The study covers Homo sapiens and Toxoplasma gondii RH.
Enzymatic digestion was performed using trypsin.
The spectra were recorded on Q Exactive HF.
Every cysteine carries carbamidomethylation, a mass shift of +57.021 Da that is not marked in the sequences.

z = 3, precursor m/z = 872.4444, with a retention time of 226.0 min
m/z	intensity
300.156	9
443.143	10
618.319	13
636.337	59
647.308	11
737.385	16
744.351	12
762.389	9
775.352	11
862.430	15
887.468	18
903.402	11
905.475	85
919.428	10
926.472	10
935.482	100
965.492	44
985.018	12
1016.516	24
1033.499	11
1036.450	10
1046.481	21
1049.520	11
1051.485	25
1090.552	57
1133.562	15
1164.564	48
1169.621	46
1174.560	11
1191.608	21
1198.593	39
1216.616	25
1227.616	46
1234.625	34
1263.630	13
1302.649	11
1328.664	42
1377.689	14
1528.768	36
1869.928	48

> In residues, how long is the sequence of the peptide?
Peptide length = 25 residues.

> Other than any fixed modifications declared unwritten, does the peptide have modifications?
No.

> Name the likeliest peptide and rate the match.
AVEFAEVPMLSLTHGQPATPSTFGK
P(correct): 99%

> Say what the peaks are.
y6: 636.337
y7: 737.385
y9: 905.475
y11: 1090.552
y12: 1227.616
y13: 1328.664
y15: 1528.768
y18²⁺: 935.482
y19²⁺: 985.018
b3: 300.156
b6: 647.308
y9-H2O: 887.468
y10-NH3: 1016.516
y18-H2O²⁺: 926.472
y24-H2O²⁺: 1263.630

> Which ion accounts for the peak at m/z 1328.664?
Ion y13 is the peak at m/z 1328.664: the last 13 residues (THGQPATPSTFGK), charge 1+.

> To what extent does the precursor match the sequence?
Error in ppm: +0.5 (calculated m/z 872.4440).

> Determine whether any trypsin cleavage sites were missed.
Missed sites: 0.

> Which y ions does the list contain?
y6, y7, y9, y11, y12, y13, y15, y18 and y19.